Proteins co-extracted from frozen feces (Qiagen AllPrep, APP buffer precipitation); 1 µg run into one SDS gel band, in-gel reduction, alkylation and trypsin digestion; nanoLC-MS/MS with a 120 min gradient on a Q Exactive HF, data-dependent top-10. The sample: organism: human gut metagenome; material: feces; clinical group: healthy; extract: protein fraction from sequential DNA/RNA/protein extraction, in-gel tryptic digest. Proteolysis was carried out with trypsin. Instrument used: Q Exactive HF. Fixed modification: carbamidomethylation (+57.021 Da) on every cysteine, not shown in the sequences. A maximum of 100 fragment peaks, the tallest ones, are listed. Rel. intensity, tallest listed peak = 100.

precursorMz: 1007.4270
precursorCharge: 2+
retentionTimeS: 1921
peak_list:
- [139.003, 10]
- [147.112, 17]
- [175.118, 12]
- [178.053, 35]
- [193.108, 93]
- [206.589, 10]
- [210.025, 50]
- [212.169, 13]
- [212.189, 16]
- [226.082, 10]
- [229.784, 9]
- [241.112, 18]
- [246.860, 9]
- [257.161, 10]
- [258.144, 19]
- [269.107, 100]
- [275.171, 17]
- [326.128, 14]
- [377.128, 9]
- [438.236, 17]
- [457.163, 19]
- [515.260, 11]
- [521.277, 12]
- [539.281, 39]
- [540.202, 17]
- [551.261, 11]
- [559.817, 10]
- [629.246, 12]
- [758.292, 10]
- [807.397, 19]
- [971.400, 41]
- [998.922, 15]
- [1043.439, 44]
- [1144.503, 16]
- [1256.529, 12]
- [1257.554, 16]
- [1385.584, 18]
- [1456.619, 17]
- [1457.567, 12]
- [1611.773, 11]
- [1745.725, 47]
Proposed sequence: HMGMTAENVCTNETYQK
P(correct): 0.99
Modified residues: only the fixed ones
Formula: C81H128N24O30S3
Theoretical neutral mass: 2012.8390 Da
Precursor mass error: +0.2 ppm
Cleavages seen: 11 of 16
Annotated peaks: y1 = 147.112, a2 = 241.112, y2-H2O = 257.161, y2-NH3 = 258.144, b2 = 269.107, y2 = 275.171, b3 = 326.128, y3 = 438.236, b4 = 457.163, y4-H2O = 521.277, y4 = 539.281, b5-H2O = 540.202, b6 = 629.246, b7 = 758.292, b9 = 971.400, p-NH3 2+ = 998.922, y8 = 1043.439, y10 = 1256.529, y11 = 1385.584, y12 = 1456.619, b13-H2O = 1457.567, y15 = 1745.725